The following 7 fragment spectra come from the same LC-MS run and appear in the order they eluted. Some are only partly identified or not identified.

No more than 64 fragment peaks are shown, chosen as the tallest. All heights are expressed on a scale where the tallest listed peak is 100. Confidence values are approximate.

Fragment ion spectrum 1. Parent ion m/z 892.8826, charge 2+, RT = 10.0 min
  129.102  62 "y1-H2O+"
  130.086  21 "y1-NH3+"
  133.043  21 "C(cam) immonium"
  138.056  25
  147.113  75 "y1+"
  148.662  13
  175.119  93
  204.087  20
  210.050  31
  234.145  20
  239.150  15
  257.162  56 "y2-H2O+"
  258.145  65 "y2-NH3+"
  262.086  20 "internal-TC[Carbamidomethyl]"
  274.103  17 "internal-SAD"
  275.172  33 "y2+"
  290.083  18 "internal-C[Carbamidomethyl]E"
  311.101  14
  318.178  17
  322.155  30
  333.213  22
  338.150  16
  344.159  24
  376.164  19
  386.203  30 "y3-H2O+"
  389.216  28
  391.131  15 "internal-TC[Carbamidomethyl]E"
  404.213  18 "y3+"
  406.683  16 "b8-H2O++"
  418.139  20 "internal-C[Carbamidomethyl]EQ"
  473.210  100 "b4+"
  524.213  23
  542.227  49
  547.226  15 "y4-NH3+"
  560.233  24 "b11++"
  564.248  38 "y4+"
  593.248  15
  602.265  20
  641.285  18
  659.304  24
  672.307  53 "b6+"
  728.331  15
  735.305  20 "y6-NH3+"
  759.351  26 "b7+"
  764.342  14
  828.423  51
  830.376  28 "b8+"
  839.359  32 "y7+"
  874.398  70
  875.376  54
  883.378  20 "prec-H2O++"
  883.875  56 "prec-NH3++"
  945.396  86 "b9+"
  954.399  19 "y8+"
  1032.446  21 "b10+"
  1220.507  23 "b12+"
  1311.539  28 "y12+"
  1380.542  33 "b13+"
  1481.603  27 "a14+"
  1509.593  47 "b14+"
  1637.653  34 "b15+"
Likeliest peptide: RSNDAQSADSSTC[Carbamidomethyl]EQK with an M+1 precursor [confident]
Mods: carbamidomethylation on C13

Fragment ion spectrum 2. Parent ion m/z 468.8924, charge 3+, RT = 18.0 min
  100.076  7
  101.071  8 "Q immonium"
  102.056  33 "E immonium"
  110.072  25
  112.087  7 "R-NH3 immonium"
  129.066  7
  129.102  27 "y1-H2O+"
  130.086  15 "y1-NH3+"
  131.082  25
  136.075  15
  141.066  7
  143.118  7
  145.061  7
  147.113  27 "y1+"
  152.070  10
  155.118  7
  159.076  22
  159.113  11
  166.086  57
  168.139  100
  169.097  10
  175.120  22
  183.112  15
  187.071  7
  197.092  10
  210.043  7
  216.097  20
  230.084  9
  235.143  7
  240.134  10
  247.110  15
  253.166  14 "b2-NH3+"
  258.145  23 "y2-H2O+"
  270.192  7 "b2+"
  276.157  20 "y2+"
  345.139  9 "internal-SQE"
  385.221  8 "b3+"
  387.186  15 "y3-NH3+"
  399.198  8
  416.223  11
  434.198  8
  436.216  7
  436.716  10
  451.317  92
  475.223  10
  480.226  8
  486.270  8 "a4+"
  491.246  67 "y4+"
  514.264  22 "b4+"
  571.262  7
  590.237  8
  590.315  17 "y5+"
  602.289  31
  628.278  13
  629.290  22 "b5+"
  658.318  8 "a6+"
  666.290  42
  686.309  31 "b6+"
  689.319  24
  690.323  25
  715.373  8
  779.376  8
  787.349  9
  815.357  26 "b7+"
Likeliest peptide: IRDEN[Deamidated]GEVSQEK [confident]
Mods: deamidation on N5

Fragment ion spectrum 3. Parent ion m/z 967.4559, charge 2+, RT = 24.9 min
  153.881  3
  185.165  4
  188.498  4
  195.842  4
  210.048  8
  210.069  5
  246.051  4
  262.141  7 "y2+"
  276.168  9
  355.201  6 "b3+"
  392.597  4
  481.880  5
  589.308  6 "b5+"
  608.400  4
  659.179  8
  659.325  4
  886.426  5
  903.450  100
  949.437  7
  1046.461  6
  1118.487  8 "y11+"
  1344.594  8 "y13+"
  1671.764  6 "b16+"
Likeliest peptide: KPEPHPEPNVSGGSEEDK with an M+1 precursor [possible]

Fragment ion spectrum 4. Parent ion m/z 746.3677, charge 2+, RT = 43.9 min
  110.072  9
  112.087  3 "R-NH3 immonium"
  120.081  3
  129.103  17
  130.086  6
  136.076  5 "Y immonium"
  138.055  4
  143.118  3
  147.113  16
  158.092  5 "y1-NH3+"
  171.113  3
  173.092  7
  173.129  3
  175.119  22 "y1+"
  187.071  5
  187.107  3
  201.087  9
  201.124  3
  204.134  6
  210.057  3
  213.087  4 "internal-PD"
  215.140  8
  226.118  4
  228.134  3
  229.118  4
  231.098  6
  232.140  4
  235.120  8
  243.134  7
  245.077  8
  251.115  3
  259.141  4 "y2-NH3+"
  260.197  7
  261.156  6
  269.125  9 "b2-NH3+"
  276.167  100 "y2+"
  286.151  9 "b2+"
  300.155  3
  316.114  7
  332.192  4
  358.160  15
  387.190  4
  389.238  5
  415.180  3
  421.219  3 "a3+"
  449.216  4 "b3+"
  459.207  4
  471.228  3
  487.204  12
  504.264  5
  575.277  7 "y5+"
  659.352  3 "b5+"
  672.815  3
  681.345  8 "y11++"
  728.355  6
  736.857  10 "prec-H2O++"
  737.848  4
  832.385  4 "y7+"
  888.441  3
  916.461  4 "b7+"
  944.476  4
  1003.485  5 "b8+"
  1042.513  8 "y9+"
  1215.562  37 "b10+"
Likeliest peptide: ERYPIQESPDTR with an M+1 precursor [confident]
Mods: none

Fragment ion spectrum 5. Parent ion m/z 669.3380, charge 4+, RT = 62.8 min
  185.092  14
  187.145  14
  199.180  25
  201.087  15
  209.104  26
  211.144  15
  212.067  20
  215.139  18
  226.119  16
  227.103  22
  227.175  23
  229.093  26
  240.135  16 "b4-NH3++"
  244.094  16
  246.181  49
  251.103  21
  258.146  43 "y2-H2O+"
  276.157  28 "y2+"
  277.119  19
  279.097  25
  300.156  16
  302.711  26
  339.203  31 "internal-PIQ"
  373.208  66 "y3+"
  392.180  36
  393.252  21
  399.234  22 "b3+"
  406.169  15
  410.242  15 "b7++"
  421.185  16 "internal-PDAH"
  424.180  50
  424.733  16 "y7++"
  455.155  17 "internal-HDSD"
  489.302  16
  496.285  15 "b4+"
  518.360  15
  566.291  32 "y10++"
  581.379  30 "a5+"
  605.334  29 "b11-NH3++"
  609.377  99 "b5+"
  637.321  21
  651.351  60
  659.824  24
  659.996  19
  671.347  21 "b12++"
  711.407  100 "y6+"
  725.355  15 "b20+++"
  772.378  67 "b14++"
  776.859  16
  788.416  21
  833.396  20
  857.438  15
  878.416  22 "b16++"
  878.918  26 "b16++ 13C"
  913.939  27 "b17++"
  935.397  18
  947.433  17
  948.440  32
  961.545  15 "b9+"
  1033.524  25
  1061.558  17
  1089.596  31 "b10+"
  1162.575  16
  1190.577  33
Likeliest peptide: RIEPLP[Oxidation]PAAQHDSDPDAHPIQPEK [unlikely]; alternatively RIEPLPP[Oxidation]AAQHDSDPDAHPIQPEK [unlikely]
Localization is not certain.

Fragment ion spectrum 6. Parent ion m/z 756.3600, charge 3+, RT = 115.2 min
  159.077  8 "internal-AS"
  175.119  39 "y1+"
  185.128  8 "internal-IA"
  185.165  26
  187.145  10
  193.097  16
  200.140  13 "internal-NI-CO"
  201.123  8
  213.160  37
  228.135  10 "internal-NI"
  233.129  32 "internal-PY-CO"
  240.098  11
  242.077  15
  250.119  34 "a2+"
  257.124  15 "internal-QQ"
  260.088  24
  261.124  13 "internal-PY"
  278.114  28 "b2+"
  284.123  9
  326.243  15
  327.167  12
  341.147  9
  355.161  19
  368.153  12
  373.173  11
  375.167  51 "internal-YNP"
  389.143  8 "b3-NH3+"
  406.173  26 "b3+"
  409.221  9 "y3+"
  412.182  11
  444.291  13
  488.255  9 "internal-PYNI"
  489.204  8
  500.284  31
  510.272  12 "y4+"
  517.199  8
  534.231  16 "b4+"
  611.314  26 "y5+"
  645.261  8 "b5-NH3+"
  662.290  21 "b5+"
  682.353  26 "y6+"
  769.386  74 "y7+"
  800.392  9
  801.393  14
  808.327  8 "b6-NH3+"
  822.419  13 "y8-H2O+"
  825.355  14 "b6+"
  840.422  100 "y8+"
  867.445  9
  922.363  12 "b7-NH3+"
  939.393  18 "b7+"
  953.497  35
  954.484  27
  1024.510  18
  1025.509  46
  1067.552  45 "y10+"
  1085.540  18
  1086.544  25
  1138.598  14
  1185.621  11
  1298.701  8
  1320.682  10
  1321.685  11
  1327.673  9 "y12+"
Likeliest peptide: NYQQQYNPYNIASATTAYR with an M+1 precursor [confident]
Mods: none

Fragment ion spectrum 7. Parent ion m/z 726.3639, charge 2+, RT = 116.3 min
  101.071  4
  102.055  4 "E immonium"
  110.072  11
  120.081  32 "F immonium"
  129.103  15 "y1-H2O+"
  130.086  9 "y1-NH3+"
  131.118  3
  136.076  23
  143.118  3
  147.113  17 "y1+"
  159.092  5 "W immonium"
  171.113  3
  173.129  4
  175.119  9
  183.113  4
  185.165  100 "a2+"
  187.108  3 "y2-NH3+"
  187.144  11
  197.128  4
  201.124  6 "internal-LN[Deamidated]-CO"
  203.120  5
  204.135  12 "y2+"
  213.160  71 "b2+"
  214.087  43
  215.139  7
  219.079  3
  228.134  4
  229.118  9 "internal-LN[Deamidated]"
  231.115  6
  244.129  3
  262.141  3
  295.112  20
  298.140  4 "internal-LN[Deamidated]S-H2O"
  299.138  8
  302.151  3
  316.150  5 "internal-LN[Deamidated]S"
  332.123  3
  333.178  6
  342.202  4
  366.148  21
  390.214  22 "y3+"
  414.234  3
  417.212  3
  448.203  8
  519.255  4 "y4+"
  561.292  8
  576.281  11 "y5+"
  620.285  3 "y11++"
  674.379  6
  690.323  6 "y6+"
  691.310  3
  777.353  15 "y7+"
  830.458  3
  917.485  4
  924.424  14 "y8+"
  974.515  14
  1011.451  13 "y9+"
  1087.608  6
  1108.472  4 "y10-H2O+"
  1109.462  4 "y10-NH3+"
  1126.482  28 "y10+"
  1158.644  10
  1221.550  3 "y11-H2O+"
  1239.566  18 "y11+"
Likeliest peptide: IVLN[Deamidated]SFSNGEWGK [confident]
Mods: deamidation on N4

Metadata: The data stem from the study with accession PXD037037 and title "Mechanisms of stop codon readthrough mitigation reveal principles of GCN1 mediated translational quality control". Species in the dataset: Caenorhabditis elegans and Homo sapiens. The protein sample was treated with trypsin for digestion. Setup: Q Exactive HF, HCD.